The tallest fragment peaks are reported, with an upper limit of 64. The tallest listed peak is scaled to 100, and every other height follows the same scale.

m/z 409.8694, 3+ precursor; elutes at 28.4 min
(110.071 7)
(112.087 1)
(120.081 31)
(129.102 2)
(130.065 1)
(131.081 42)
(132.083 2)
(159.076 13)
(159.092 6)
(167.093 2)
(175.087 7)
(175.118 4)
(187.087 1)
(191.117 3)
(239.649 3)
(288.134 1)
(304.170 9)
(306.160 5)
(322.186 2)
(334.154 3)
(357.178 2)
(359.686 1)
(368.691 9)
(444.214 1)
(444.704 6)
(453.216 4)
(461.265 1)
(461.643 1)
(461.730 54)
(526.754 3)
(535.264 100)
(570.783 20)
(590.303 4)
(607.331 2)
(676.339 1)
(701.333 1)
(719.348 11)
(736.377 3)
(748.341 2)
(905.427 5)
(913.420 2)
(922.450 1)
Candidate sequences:
1. SAFWEERFR (confidence 99%)
Mods: none | Formula: C57H78N16O15 | Calculated mass: 1226.5833 Da | Precursor error: +2.5 ppm | Share of listed intensity explained: 92% | From protein: Polyphosphate kinase-2-related domain-containing protein (Amuc_0478, B2UNU6) | Protein's organism: Akkermansia muciniphila
Peak labels:
| m/z | ion |
|---|---|
| 175.118 | y1 |
| 322.186 | y2 |
| 239.649 | y3^2 |
| 607.331 | y4 |
| 304.170 | y4^2 |
| 736.377 | y5 |
| 368.691 | y5^2 |
| 922.450 | y6 |
| 461.730 | y6^2 |
| 535.264 | y7^2 |
| 357.178 | y7^3 |
| 570.783 | y8^2 |
| 159.076 | b2 |
| 461.265 | y3-NH3 |
| 590.303 | y4-NH3 |
| 719.348 | y5-NH3 |
| 359.686 | y5-H2O^2 |
| 905.427 | y6-NH3 |
| 453.216 | y6-NH3^2 |
| 526.754 | y7-NH3^2 |
| 288.134 | b3-H2O |
| 444.704 | b7-H2O^2 |
| 131.081 | a2 |
| 306.160 | FW-CO internal |
| 334.154 | FW internal |
| 112.087 | imm. R-NH3 |
| 120.081 | imm. F |
| 159.092 | imm. W |
| 132.083 | a2 13C |

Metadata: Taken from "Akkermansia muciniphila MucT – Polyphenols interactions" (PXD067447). Sample from Akkermansia muciniphila ATCC BAA-835. Conditions of this sample: strain: MucT (ATCC BAA-835); material: cells; medium: basal medium; treatment: vehicle control; time: 12 h. Enzymatic digestion was performed using trypsin. Recorded with HCD fragmentation (instrument: Orbitrap Exploris 480).